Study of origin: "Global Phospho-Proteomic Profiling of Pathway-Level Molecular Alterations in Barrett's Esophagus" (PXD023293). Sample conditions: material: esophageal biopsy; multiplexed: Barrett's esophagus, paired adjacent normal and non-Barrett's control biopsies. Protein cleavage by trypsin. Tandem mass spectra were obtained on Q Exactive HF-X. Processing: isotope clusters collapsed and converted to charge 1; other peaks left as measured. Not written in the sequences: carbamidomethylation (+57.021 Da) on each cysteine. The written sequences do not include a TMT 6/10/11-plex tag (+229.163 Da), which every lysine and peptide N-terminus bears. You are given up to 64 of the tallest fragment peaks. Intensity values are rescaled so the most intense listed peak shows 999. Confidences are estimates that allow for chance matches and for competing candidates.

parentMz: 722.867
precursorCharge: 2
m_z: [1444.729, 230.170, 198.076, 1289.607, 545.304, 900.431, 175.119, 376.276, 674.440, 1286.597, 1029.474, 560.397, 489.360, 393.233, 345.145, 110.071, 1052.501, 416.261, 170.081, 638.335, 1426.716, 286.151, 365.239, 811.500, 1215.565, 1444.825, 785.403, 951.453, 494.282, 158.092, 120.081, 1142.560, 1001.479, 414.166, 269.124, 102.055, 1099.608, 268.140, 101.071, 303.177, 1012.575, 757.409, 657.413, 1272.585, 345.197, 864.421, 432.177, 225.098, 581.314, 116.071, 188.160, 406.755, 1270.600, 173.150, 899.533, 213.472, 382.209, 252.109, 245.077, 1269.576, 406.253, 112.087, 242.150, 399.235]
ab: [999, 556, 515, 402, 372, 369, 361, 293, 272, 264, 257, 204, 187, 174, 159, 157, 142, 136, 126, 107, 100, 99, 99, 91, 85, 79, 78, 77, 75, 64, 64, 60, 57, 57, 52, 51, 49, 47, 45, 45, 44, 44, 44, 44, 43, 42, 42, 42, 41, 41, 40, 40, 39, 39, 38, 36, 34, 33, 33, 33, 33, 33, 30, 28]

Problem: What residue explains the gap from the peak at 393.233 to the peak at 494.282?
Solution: The residue matching the gap of 101.049 is threonine (T), residue mass 101.048.

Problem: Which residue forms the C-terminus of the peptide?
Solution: Arginine, R.

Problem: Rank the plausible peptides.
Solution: YTSGFDELQR (secure, 99%)

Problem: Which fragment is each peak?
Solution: y1 at 175.12, y2 at 303.18, y3 at 416.26, y4 at 545.30, y7 at 864.42, y8 at 951.45, y9 at 1052.50, b1 at 393.23, b2 at 494.28, b3 at 581.31, b4 at 638.34, b5 at 785.40, b6 at 900.43, b7 at 1029.47, b8 at 1142.56, y1-NH3 at 158.09, y2-NH3 at 286.15, y3-NH3 at 399.24, a1 at 365.24, a5 at 757.41, a7 at 1001.48, precursor at 1444.73, imm. Q at 101.07, imm. E at 102.06, imm. R-NH3 at 112.09, imm. F at 120.08, whole tag at 230.17

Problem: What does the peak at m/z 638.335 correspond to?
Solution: What appears at m/z 638.335 is b4, namely the first 4 residues (YTSG), charge 1+.